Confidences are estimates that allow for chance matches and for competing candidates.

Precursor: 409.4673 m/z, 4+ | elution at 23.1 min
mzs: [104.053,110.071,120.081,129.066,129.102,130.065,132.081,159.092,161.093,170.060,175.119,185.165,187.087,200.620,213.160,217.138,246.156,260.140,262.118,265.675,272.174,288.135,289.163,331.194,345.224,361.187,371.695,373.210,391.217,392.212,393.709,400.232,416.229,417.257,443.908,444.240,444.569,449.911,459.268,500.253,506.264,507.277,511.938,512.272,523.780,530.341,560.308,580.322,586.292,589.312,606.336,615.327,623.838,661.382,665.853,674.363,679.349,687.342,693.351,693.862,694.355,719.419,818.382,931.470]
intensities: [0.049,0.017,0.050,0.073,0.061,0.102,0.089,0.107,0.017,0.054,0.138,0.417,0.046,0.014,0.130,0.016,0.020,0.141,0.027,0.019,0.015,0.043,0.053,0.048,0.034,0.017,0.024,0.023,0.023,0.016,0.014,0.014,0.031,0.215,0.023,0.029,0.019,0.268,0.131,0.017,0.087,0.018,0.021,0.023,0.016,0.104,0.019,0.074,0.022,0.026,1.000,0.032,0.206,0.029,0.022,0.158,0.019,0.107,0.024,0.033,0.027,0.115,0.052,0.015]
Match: TWTSLRNDMIKNR
Match confidence: 99%
Chemical formula: C69H115N23O21S
Mass error: +2.6 ppm
Share of listed intensity explained: 38%
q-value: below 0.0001
Protein's organism: Akkermansia muciniphila
Neutral mass: 1633.840 Da
Order not fixed by the main ion series: R6-D8
Assignments: [(175.119, "y1"), (289.163, "y2"), (417.257, "y3"), (530.341, "y4"), (265.675, "y4++"), (661.382, "y5"), (331.194, "y5++"), (523.780, "y8++"), (580.322, "y9++"), (623.838, "y10++"), (416.229, "y10+++"), (674.363, "y11++"), (449.911, "y11+++"), (511.938, "y12+++"), (288.135, "b2"), (400.232, "y3-NH3"), (200.620, "y3-NH3++"), (615.327, "y10-NH3++"), (665.853, "y11-NH3++"), (260.140, "a2"), (361.187, "a3"), (104.053, "immonium M"), (159.092, "immonium W"), (512.272, "y12+++ iso1")]
Probably mixed in: VIFNVAR, 2+, precursor 409.75. Ions: b2 213.160, y2 246.156, y3 345.224, y4 459.268, y5 606.336, y6 719.419

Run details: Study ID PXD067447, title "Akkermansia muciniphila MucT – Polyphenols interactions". The specimen is from Akkermansia muciniphila ATCC BAA-835. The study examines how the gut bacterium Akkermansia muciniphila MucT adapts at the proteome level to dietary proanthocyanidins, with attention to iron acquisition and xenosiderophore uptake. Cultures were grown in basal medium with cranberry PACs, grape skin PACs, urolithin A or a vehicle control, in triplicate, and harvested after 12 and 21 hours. Sample conditions: strain: MucT (ATCC BAA-835); material: cells; medium: basal medium; treatment: vehicle control; time: 21 h. The peptides result from digestion with trypsin. Peptides were fragmented with HCD and the spectra were recorded on Orbitrap Exploris 480.